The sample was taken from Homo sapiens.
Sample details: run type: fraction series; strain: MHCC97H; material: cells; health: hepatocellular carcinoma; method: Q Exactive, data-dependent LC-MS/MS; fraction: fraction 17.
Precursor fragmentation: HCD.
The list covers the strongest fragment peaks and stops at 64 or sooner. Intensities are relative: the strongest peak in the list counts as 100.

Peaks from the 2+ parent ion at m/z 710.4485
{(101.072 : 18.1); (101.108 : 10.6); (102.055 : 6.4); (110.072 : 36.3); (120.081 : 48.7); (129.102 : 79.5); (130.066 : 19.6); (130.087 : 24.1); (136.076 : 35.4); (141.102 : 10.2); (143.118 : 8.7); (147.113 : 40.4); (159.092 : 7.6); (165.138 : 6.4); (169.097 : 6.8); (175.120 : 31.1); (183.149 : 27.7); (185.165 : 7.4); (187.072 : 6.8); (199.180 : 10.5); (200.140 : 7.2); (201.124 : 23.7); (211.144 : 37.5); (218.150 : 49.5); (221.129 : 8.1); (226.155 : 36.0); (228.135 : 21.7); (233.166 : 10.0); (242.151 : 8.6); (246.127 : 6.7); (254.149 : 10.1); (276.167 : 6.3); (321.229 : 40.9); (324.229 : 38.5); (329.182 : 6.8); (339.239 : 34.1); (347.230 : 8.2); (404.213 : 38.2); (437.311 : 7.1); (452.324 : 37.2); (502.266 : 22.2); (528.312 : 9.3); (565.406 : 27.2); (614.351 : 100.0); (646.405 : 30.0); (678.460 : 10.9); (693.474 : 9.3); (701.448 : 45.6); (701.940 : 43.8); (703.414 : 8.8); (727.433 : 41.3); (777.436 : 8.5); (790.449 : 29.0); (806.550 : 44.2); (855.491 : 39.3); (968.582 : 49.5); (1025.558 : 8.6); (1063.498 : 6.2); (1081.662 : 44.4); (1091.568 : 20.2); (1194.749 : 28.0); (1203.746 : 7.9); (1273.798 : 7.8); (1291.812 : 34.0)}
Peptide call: KPLLLQLPIGEAK - very strong, 99%
Theoretical neutral mass: 1418.8861 Da
Matched intensity: 73%
Organism: Homo sapiens
Precursor neutral mass: 1418.882 Da
Marked peaks: 101.07: Imm-Q, 101.11: a1, 102.06: Imm-E, 129.10: y1-H2O, 130.09: y1-NH3, 147.11: y1, 183.15: PL-CO internal, 187.07: GE internal, 200.14: y2-H2O, 201.12: y2-NH3, 211.14: PL internal, 218.15: y2, 226.16: b2, 242.15: LQ internal, 321.23: b3-H2O, 324.23: PLL internal, 329.18: y3-H2O, 339.24: b3, 404.21: y4, 437.31: PLLL internal, 452.32: b4, 565.41: b5, 614.35: y6, 646.41: y12^2, 678.46: PLLLQL internal, 693.47: b6, 701.45: prec-H2O^2, 701.94: prec-NH3^2, 727.43: y7, 806.55: b7, 855.49: y8, 968.58: y9, 1081.66: y10, 1194.75: y11, 1273.80: b12, 1291.81: y12